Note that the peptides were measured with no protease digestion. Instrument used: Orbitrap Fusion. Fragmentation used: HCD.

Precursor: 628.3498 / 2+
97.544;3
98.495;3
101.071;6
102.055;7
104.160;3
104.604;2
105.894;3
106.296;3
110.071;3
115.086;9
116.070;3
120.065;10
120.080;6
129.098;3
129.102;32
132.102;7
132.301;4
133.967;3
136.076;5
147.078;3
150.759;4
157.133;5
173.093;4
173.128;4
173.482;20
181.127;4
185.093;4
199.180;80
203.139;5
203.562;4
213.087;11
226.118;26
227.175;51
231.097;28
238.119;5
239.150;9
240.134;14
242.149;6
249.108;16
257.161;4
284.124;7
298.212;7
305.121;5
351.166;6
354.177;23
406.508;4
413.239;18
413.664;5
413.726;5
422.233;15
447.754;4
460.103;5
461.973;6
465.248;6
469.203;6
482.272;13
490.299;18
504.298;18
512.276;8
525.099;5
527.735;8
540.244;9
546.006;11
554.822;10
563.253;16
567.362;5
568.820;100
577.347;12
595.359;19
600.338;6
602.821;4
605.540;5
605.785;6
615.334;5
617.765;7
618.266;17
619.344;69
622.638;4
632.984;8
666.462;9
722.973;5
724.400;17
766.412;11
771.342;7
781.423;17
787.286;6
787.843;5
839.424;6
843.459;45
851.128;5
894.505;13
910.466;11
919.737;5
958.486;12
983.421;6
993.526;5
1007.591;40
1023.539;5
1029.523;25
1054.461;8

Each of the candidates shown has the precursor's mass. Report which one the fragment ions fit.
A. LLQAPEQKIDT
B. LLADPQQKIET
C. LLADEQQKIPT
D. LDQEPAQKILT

The answer is LLADPQQKIET, option B.

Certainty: firm
Peak identities: y1 = 120.065; y2 = 249.108; y7 = 843.459; y7^2+ = 422.233; y8 = 958.486; y9 = 1029.523; b2 = 227.175; b3 = 298.212; b4 = 413.239; b7 = 766.412; b8 = 894.505; b8^2+ = 447.754; b9 = 1007.591; b9^2+ = 504.298; b10^2+ = 568.820; y1-18 = 102.055; y2-18 = 231.097; y5-18 = 600.338; a2 = 199.180; precursor-18^2+ = 619.344; int(DP-28) = 185.093; int(DP) = 213.087; int(PQ) = 226.118; int(QK) = 257.161; int(ADP) = 284.124; int(PQQ) = 354.177; int(DPQQ) = 469.203; int(PQQK) = 482.272; int(PQQKI) = 595.359; int(PQQKIE) = 724.400; immonium Q = 101.071